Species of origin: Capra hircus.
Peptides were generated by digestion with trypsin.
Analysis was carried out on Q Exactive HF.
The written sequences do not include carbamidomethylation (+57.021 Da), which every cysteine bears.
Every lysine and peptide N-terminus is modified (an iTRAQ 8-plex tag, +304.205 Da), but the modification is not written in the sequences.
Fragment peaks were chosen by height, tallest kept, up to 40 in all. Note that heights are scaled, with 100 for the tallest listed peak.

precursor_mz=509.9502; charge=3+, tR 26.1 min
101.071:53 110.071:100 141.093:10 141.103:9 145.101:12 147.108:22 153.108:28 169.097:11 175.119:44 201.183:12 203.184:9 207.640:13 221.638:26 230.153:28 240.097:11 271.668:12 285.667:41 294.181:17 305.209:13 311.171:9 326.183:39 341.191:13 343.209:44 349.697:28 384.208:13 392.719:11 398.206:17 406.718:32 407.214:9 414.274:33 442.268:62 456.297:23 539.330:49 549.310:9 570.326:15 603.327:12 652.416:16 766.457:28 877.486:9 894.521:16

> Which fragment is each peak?
175.119 y1+, 343.209 y3+, 456.297 y4+, 603.327 y5+, 442.268 b1+, 221.638 b1++, 570.326 b2+, 285.667 b2++, 349.697 b3++, 406.718 b4++, 326.183 y3-NH3+, 539.330 y5-CH4SO+, 652.416 y6-CH4SO+, 766.457 y7-CH4SO+, 407.214 y7-NH3++, 341.191 b3-NH3++, 398.206 b4-NH3++, 414.274 a1+, 141.103 int(PA-CO), 169.097 int(PA), 101.071 imm. Q, 110.071 imm. H

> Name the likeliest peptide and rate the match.
  HQQNIM(+15.99)IPAR (very strong, 99%)

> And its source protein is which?
Complement C3 (C3, A0A452DX18), residues 883 to 892.

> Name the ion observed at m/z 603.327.
Identity of m/z 603.327: y5+ - the last 5 residues (MIPAR), charge 1+.

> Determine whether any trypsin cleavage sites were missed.
No, none.